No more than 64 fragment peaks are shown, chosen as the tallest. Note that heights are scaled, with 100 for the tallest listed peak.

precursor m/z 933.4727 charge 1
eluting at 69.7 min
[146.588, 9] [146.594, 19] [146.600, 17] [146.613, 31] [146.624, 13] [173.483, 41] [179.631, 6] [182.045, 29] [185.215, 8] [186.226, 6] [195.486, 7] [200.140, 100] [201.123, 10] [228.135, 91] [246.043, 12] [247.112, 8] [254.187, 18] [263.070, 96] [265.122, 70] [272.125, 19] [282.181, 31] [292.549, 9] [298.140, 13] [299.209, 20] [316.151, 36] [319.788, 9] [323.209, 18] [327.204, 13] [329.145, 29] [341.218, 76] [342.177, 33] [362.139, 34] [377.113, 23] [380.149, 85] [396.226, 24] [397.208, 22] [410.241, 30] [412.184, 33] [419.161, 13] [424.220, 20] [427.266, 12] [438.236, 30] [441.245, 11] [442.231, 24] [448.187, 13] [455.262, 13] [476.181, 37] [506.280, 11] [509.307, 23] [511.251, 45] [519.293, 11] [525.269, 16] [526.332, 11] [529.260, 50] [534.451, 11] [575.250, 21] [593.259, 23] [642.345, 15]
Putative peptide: NLIGGVDM[+15.9949]V (prob. 0.99)
Formula: C39H68N10O14S
Monoisotopic mass: 932.4637 Da
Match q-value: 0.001
Source protein: Fatty acid synthase (FASN, P49327)
Measured neutral mass: 932.465 Da
Marked peaks:
200.14: a2
201.12: y2-CH4SO
228.14: b2
247.11: y2-H2O
265.12: y2
272.13: int(GVD)
316.15: y3-CH4SO
327.20: int(IGGV)
329.15: int(GGVD)
341.22: b3
362.14: y3-H2O
380.15: y3
419.16: int(GVDM[+15.9949])
427.27: a5
438.24: b5-NH3
455.26: b5
529.26: y6-CH4SO
575.25: y6-H2O
593.26: y6
642.35: y7-CH4SO

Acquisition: Species sampled: Homo sapiens. Sample conditions: run type: fraction series; strain: SK-N-MC expressing HLA-A*02:01; material: cells; health: Ewing sarcoma; treatment: untreated; extract: HLA class I peptides (bb7.2 immunoprecipitation); fraction: 3. The peptides were analyzed without enzymatic digestion. Tandem mass spectra were obtained on Orbitrap Fusion.